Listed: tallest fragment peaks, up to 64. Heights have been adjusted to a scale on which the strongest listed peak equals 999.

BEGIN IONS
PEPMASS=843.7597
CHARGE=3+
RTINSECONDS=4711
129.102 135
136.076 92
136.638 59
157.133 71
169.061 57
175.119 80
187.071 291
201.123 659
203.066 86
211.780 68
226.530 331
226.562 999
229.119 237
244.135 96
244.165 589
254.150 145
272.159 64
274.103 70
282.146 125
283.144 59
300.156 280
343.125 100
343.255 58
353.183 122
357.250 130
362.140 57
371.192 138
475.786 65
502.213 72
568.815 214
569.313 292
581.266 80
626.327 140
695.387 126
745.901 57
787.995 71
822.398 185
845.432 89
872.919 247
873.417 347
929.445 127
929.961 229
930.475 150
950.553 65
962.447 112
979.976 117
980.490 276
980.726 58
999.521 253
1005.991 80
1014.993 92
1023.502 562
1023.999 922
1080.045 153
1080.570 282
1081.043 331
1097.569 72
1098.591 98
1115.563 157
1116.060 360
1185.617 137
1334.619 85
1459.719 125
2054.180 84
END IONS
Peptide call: EGIAISTITYNDDGEVRPIFYR
Match probability: 0.99
PTMs: none
Formula: C113H173N29O37
Calculated monoisotopic mass: 2528.2547 Da
Error: +1.0 ppm
Backbone bonds with an ion: 12 of 21
From protein: Amine oxidase (DAEQUDRAFT_730213, A0A165N4L5)
Protein positions: 335-356
Ion assignments: 1023.999 y17(2+) iso1, 1023.502 y17(2+), 1116.060 y19(2+) iso1, 873.417 y14(2+) iso1, 569.313 y9(2+) iso1, 187.071 b2, 300.156 b3, 872.919 y14(2+), 568.815 y9(2+), 822.398 y13(2+), 1115.563 y19(2+), 1080.045 y18(2+), 626.327 y10(2+), 371.192 b4, 695.387 y5, 282.146 b3-H2O, 353.183 b4-H2O, 979.976 y16(2+), 1014.993 y17-NH3(2+), 136.076 imm(Y), 175.119 y1, 475.786 y7(2+), 950.553 y7, 272.159 a3, 169.061 b2-H2O

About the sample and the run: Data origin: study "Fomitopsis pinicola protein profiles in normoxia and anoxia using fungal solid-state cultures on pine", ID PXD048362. This sample is of Fomitopsis pinicola origin. The protease here was trypsin. MS/MS acquired on Orbitrap Exploris 480.